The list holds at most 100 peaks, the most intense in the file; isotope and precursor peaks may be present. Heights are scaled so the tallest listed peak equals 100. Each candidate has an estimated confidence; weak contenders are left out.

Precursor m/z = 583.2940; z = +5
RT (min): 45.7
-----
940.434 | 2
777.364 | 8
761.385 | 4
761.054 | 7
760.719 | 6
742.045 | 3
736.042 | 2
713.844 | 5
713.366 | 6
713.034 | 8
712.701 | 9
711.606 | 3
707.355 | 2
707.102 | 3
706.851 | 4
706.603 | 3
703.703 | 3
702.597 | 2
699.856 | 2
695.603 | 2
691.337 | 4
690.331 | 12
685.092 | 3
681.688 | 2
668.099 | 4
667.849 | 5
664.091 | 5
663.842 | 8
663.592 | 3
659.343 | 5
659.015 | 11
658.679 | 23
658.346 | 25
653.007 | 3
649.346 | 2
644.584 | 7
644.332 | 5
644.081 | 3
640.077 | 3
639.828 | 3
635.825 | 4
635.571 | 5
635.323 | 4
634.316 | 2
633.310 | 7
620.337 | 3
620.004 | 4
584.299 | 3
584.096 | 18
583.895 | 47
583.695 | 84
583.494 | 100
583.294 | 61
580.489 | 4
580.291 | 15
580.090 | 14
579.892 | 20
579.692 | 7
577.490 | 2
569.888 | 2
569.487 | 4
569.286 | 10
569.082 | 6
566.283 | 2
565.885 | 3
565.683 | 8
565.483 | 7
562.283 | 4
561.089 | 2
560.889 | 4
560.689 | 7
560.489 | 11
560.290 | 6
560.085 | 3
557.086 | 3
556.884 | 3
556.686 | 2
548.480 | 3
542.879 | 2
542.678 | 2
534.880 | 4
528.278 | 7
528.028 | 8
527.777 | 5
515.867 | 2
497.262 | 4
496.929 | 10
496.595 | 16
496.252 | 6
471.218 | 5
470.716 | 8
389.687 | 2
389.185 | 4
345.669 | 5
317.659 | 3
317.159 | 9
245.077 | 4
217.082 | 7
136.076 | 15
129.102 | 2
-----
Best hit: DELFSRKSRRPDKEIDYSGHRYSA, highly likely, 90%
Mods: none | Molecular formula: C125H194N40O41 | Calculated mass: 2911.4325 Da | Explained intensity: 74% | Bond coverage: 9 of 23 | Protein: YLP motif-containing protein 1 (LOC113495584, A0A7E5VPE4) | Species: Trichoplusia ni | Neutral mass: 2911.434 Da
Ions assigned:
583.494	p^5+i
583.695	p^5+2i
583.294	p^5
583.895	p^5+3i
658.346	b16^3
658.679	b16^3+i
579.892	p-17^5
496.595	b12^3
136.076	immonium Y
580.291	p-17^5+2i
580.090	p-17^5+i
690.331	y6
560.489	y23^5+i
659.015	b16^3+2i
496.929	b12^3+i
712.701	b17^3
317.159	y5^2
777.364	y7
713.034	b17^3+i
470.716	y8^2
560.689	y23^5+2i
217.082	a2
761.054	b19^3+i
579.692	p-18^5
633.310	y5
713.366	b17^3+2i
760.719	b19^3
496.252	y4
560.290	y23^5
659.343	b16^3+3i
345.669	y6^2
471.218	y8^2+i
580.489	p-17^5+3i
245.077	b2
560.889	y23^5+3i
497.262	b12^3+2i
620.004	b15^3
691.337	y6+i
389.185	y7^2
761.385	b19^3+2i
620.337	b15^3+i
317.659	y5^2+i
389.687	y7^2+i
634.316	y5+i
940.434	y8

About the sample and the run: Derived from Trichoplusia ni. Conditions of this sample: strain: High Five cells; material: purified recombinant human UBR4/KCMF1/CALM1 complex with copurified insect proteins; extract: HisTrap affinity and size-exclusion purification. The digest was prepared with Asp-N. Mass spectrometer: Orbitrap Exploris 480. Fragmentation method: HCD.